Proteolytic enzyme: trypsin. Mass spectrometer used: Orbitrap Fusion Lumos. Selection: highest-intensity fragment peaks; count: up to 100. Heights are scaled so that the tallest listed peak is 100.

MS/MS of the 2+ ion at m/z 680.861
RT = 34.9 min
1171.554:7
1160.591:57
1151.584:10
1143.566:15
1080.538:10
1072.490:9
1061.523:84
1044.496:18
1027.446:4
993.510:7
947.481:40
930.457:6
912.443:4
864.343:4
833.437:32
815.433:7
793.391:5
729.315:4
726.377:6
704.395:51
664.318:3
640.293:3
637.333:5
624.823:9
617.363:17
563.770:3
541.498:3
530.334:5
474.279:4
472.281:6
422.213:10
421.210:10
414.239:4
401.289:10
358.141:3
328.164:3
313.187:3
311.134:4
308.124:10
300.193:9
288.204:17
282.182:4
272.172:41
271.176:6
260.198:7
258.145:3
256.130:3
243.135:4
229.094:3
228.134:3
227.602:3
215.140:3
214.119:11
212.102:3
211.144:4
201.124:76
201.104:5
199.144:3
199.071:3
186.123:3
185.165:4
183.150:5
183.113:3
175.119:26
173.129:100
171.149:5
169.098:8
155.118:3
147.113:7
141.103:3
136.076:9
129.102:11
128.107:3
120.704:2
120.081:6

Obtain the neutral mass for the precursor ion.
Neutral mass: 1359.707 Da; formula: (m/z − 1.00728) × 2.

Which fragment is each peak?
175.119 -> y1 +R, 288.204 -> y2 +I, 401.289 -> y3 +I, 530.334 -> y4 +E, 617.363 -> y5 +S, 704.395 -> y6 +S, 833.437 -> y7 +E, 947.481 -> y8 +N, 1061.523 -> y9 +N, 1160.591 -> y10 +V, 201.124 -> b2 +TV, 300.193 -> b3 +V, 414.239 -> b4 +N, 271.176 -> y2-NH3, 815.433 -> y7-H2O, 930.457 -> y8-NH3, 1044.496 -> y9-NH3, 1143.566 -> y10-NH3, 183.113 -> b2-H2O, 282.182 -> b3-H2O, 640.293 -> b6-NH3, 173.129 -> a2, 171.149 -> int VV-CO, 186.123 -> int VN-CO, 199.144 -> int VV, 214.119 -> int VN, 215.140 -> int EI-CO, 229.094 -> int NN, 243.135 -> int EI, 313.187 -> int VVN, 328.164 -> int VNN

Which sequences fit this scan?
TVVNNESSEIIR (99%)

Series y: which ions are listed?
y1, y2, y3, y4, y5, y6, y7, y8, y9 and y10.

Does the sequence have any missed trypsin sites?
Zero.

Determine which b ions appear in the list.
b2, b3 and b4.

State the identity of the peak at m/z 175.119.
m/z 175.119 is y1: the last residue (R), charge 1+.